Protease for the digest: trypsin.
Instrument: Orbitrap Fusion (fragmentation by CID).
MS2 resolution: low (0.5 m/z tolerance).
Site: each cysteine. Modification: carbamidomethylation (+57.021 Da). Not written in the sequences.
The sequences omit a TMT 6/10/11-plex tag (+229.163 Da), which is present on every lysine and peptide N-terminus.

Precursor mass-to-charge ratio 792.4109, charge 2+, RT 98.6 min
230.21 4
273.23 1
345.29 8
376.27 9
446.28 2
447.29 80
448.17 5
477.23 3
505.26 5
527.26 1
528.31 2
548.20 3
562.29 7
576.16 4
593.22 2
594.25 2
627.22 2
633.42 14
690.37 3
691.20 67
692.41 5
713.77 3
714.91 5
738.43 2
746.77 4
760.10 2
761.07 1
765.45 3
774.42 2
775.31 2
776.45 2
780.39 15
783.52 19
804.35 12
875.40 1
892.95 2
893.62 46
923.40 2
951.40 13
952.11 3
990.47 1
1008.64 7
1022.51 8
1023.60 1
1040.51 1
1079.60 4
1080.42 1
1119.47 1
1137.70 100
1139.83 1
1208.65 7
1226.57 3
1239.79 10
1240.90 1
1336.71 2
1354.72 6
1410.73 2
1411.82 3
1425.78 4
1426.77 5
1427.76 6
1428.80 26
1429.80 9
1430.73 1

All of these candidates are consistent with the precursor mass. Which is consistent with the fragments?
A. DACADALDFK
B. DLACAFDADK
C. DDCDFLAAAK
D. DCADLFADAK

D, sequence DCADLFADAK.

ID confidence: high
What each peak is:
  376.27 y1+
  447.29 y2+
  562.29 y3+
  633.42 y4+
  780.39 y5+
  893.62 y6+
  1008.64 y7+
  1079.60 y8+
  1239.79 y9+
  345.29 b1+
  505.26 b2+
  576.16 b3+
  691.20 b4+
  804.35 b5+
  951.40 b6+
  1022.51 b7+
  1137.70 b8+
  1208.65 b9+
  477.23 a2+
  548.20 a3+
  776.45 a5+
  783.52 precursor-H2O++
  448.17 y2+ iso1
  1023.60 b7+ iso1
  1080.42 y8+ iso1
  1240.90 y9+ iso1